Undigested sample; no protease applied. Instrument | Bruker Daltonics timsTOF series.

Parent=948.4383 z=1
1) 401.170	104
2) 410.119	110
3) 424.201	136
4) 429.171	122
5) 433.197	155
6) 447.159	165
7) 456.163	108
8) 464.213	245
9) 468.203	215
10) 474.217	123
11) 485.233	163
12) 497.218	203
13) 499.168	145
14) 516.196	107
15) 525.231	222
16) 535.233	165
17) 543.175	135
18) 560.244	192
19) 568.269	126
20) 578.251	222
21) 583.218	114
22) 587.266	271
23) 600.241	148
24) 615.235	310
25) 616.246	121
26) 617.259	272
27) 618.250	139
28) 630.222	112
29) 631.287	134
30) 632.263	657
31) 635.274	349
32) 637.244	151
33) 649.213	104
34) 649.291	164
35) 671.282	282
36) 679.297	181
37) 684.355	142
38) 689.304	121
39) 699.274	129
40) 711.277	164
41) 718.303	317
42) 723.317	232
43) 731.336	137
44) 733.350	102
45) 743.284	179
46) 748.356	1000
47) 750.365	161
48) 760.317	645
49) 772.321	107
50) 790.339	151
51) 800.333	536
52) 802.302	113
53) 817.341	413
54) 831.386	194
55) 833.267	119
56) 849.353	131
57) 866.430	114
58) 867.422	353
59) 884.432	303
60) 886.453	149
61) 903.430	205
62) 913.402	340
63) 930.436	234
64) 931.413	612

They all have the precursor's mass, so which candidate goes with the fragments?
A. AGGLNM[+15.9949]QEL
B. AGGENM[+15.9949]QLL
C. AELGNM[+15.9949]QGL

Option: C; peptide: AELGNM[+15.9949]QGL.

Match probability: 99%
Annotated peaks:
- y4, 464.213
- y5, 578.251
- y6, 635.274
- y7, 748.356
- b5, 485.233
- b6, 632.263
- b7, 760.317
- b8, 817.341
- y6-17, 618.250
- y7-64, 684.355
- y7-17, 731.336
- b5-17, 468.203
- b6-64, 568.269
- b6-17, 615.235
- b7-17, 743.284
- precursor-64, 884.432
- precursor-17, 931.413
- internal GNM[+15.9949]Q, 447.159
- b6-17 iso1, 616.246